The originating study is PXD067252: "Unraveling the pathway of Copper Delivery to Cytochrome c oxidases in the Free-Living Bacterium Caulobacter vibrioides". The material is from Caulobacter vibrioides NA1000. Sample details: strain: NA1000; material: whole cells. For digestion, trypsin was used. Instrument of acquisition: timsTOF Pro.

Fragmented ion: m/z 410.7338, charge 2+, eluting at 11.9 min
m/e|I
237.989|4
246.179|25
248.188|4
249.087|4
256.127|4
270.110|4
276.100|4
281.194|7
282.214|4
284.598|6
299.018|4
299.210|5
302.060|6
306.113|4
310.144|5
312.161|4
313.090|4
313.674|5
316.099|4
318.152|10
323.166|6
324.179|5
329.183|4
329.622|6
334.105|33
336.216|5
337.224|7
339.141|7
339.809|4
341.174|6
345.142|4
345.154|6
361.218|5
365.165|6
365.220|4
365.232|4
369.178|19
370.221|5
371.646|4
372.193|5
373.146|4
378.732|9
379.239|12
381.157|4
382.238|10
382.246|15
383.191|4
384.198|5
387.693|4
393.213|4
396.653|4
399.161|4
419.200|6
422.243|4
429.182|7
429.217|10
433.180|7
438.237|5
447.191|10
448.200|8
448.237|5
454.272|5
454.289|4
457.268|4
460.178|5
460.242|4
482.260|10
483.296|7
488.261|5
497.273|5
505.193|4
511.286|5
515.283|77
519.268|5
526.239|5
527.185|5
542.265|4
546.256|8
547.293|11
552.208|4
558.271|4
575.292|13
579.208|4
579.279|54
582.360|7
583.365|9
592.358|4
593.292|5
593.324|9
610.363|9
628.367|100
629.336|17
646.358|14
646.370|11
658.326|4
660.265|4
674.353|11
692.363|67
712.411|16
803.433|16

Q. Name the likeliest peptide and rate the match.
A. KLGM(+15.99)EVK [high, 98%]

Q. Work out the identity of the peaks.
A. 628.367 is y6-CH4SO, 515.283 is y5-CH4SO, 692.363 is y6, 579.279 is y5, 334.105 is GM(+15.99)E internal, 246.179 is y2, 382.246 is b4-CH4SO, 646.358 is a6, 575.292 is b5, 674.353 is b6, 547.293 is a5, 447.191 is LGM(+15.99)E internal, 429.217 is b4-NH3, 378.732 is p-CH4SO^2, 281.194 is b3-H2O, 299.210 is b3, 511.286 is b5-CH4SO

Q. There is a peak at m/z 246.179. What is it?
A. m/z 246.179, ion y2, the last 2 residues (VK), charge 1+.

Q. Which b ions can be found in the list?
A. b3, b5 and b6.

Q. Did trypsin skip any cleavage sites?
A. Missed after K1; count 1.

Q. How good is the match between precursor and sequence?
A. Theory gives m/z 410.7335; the error is then +0.8 ppm.